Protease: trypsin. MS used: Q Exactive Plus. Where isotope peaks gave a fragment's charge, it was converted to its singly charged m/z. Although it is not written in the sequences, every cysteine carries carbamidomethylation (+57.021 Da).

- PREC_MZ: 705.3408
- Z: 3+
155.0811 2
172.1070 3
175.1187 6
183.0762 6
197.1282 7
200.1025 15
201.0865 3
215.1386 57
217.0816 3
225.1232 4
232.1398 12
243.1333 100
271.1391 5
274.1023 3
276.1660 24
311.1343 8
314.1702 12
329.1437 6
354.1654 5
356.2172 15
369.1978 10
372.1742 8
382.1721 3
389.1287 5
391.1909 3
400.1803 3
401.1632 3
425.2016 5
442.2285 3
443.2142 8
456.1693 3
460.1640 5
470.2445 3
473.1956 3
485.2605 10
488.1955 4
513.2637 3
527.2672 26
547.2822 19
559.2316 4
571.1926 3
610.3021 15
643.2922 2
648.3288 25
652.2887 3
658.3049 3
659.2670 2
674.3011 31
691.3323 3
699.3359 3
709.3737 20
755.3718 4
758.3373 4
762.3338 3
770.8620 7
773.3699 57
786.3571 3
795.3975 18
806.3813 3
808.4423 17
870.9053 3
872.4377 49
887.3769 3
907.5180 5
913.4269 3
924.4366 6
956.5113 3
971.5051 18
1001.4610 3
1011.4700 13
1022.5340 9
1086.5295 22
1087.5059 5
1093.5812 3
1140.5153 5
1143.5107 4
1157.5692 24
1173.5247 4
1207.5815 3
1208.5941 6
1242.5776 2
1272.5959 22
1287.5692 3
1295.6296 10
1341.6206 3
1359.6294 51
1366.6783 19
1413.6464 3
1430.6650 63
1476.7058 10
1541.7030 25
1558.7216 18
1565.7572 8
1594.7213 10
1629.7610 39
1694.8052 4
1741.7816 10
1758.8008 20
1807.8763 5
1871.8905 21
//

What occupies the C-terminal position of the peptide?
R, arginine.

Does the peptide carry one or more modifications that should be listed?
Yes; oxidation on M15.

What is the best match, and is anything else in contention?
IELEAQASDADVVVM[Oxidation]GTHGR - 99%

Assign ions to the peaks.
243.1333: b2
1430.6650: y14
773.3699: y7
215.1386: a2
1359.6294: y13
872.4377: y8
1629.7610: y16
674.3011: y6
527.2672: y5
1541.7030: y15-NH3
1157.5692: y11
1272.5959: y12
1086.5295: y10
1871.8905: y18
1758.8008: y17
709.3737: y7-CH4SO
1558.7216: y15
971.5051: y9
808.4423: y8-CH4SO
356.2172: b3
200.1025: int(AQ)
610.3021: y6-CH4SO
232.1398: y2
314.1702: int(LEA)
1741.7816: y17-NH3
1295.6296: y13-CH4SO
485.2605: b4
369.1978: y3
1022.5340: y10-CH4SO
372.1742: int(ELE)
443.2142: int(ELEA)
1565.7572: y16-CH4SO
770.8620: y15-H2O 2+
183.0762: int(EA-H2O)
329.1437: y6-NH3 2+
175.1187: y1
1208.5941: y12-CH4SO
354.1654: int(ELE-H2O)
389.1287: int(SDAD)
1807.8763: y18-CH4SO
271.1391: int(AQA)
1694.8052: y17-CH4SO
1143.5107: b11
225.1232: b2-H2O
201.0865: int(EA)
442.2285: int(LEAQ)
400.1803: int(EAQA)
870.9053: y17-H2O 2+
699.3359: parent-H2O 3+
1413.6464: y14-NH3
401.1632: int(DADV)
172.1070: int(AQ-CO)
274.1023: int(ASD)
806.3813: y16-H2O 2+
470.2445: y4
1341.6206: y13-H2O
1242.5776: b12